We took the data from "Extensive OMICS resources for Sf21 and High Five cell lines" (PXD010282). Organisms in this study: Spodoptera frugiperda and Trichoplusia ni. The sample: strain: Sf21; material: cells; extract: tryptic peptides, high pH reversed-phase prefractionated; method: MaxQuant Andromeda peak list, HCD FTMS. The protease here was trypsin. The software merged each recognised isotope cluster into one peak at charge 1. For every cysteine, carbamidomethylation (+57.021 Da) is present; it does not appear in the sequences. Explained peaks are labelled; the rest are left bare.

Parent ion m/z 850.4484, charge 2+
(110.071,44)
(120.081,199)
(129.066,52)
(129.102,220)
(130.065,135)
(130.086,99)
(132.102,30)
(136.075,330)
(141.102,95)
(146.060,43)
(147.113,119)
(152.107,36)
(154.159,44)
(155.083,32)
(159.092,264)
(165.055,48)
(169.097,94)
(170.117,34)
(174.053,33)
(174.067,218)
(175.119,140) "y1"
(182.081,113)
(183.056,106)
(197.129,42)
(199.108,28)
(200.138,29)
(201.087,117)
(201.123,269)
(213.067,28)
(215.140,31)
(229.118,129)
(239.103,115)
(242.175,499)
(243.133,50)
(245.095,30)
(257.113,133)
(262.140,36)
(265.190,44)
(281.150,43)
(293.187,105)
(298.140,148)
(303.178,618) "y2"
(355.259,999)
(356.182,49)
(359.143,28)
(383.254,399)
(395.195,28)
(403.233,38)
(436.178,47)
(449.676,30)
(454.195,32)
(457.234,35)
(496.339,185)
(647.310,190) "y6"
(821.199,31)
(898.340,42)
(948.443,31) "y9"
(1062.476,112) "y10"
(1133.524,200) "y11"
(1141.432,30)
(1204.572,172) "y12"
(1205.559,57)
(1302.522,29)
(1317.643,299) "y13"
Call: RLLLAANVSDATGDQR (prob. 0.90)
Modified residues: none
Formula: C70H122N24O25
Monoisotopic mass: 1698.9013 Da
Mass error: -11.2 ppm
Matched intensity: 22%
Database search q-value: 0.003
Species: Spodoptera frugiperda
Observed mass: 1698.882 Da
Order not fixed by the main ion series: R1-L3, V8-D10, A11-D14